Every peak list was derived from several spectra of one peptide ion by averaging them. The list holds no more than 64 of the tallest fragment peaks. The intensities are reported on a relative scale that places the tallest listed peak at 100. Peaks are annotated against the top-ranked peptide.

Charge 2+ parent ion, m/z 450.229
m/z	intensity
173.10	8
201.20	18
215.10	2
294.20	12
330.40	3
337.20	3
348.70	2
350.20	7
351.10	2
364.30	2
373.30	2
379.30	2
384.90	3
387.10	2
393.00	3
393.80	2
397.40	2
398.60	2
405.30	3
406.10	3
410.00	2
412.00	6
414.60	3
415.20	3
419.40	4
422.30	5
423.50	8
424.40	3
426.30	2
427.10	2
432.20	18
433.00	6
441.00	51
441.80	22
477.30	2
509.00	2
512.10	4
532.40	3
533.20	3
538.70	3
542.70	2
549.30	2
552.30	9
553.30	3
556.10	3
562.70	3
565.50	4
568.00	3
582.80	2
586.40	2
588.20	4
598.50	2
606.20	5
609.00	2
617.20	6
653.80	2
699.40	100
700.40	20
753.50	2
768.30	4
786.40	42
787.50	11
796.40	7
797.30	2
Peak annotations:
  294.20 y2+ +FK
  552.30 y4+ +EE
  699.40 y5+ +F
  786.40 y6+ +S
  201.20 b2+ +IS
  477.30 b4+ +FE
  405.30 y3-H2O+
  768.30 y6-H2O+
  588.20 b5-H2O+
  173.10 a2+
  441.00 p-H2O++
  553.30 y4+ M+1
  700.40 y5+ M+1
  787.50 y6+ M+1
ID: ISFEEFK
Confidence in the match: 99%
Mods: none; Theoretical neutral mass: 898.4436 Da; Share of listed intensity explained: 60%

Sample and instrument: The sample material stems from Schizosaccharomyces pombe. The fragments were produced by CID. Expect fragment mass errors of up to 0.5 m/z.